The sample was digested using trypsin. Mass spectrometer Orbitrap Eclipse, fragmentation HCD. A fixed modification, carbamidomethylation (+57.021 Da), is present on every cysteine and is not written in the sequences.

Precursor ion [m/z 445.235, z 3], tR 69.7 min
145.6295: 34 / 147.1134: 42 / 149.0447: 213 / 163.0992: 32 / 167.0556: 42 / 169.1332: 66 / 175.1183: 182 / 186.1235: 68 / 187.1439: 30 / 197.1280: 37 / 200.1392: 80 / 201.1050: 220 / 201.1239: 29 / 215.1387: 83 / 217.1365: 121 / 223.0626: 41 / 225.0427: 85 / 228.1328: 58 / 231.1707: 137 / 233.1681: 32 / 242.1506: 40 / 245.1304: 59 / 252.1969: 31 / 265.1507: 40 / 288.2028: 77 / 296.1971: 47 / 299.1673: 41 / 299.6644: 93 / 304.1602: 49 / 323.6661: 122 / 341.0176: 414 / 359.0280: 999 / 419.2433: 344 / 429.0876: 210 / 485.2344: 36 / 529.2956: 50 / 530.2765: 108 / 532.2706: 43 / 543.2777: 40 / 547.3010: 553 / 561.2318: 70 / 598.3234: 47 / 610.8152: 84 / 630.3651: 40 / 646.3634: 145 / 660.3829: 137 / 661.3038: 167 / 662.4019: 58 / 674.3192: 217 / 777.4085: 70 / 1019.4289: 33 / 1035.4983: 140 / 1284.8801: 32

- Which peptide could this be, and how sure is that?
  IGKDEMLQMIR - 99%

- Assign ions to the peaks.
  175.1183 y1
288.2028 y2
419.2433 y3
547.3010 y4
660.3829 y5
1035.4983 y8
610.8152 y10^2
543.2777 b5
674.3192 b6
530.2765 y4-NH3

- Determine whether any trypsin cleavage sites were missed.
  The peptide has 1, after K3.

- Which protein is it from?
  SWI/SNF-related matrix-associated actin-dependent regulator of chromatin subfamily A member 5 (I79_013613, G3HRY8), residues 795 to 805 (other genes whose proteins hold it: 3).